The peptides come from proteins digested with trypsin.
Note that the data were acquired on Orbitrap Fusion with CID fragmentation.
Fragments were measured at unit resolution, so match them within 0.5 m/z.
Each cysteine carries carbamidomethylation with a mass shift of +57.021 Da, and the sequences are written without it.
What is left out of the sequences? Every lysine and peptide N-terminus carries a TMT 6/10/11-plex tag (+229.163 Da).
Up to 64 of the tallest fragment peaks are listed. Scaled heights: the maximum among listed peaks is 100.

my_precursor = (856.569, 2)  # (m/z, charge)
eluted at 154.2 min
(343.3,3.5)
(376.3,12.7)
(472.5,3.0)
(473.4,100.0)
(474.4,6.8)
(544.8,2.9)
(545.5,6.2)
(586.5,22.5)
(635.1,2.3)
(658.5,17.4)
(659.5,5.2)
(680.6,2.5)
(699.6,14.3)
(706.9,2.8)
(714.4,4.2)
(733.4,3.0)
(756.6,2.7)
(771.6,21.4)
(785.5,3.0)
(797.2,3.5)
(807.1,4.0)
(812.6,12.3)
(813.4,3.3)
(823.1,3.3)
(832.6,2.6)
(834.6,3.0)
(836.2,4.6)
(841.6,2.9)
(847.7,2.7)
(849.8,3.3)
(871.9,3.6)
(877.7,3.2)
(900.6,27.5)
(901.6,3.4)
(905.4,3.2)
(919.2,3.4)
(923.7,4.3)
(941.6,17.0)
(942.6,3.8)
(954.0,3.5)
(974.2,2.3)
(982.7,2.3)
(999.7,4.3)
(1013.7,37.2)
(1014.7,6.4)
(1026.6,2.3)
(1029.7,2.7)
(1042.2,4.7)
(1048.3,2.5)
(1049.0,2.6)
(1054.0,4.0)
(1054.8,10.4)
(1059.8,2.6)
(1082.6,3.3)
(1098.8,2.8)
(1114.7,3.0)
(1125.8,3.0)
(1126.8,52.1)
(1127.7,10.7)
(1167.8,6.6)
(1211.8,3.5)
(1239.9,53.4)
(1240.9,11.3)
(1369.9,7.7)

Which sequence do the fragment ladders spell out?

The precursor, m/z 856.569 with charge state 2+, has neutral mass 1711.123 Da.

y series read C-terminus first; origin at water plus a proton (19.018):
y1 376.3: +357.3 = K(+229.16)
y2 473.4: +97.1 = P
y3 586.5: +113.1 = L/I
y4 699.6: +113.1 = L/I
y5 812.6: +113.0 = L/I
y6 941.6: +129.0 = E
y7 1054.8: +113.2 = L/I
y8 1167.8: +113.0 = L/I
y10 1369.9: +202.1 = a mass that would fit A + M, or D + S, or T + T
Last y -> MH+ (whole peptide): 342.2 = L/I with the terminal +229.16

b ions, from the N-terminus, starting at a proton (1.007):
b1 343.3: +342.3 = L/I with the terminal +229.16
b3 545.5: +202.2 = a mass that would fit A + M, or D + S, or T + T
b4 658.5: +113.0 = L/I
b5 771.6: +113.1 = L/I
b6 900.6: +129.0 = E
b7 1013.7: +113.1 = L/I
b8 1126.8: +113.1 = L/I
b9 1239.9: +113.1 = L/I
From the last b ion to the whole peptide (MH+, less water): 454.2 = a mass that would fit K(+229.16) + P

So far the sequence reads L(202.2 Da)LLELLLPK, with masses in place of the unread parts. Mass does not tell L from I, so L stands for either.

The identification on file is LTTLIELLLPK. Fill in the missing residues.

202.2: TT, 202.095 by calculation
Calculated mass 1711.126 Da; observed 1711.123 Da.

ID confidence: very strong, 99%
Interpreted peaks:
343.3 → b1
376.3 → y1
473.4 → y2
474.4 → y2 isotope
545.5 → b3
586.5 → y3
658.5 → b4
659.5 → b4 isotope
699.6 → y4
771.6 → b5
812.6 → y5
813.4 → y5 isotope
847.7 → parent-H2O^2
900.6 → b6
901.6 → b6 isotope
923.7 → y6-H2O
941.6 → y6
942.6 → y6 isotope
1013.7 → b7
1014.7 → b7 isotope
1054.8 → y7
1098.8 → a8
1126.8 → b8
1127.7 → b8 isotope
1167.8 → y8
1211.8 → a9
1239.9 → b9
1240.9 → b9 isotope
1369.9 → y10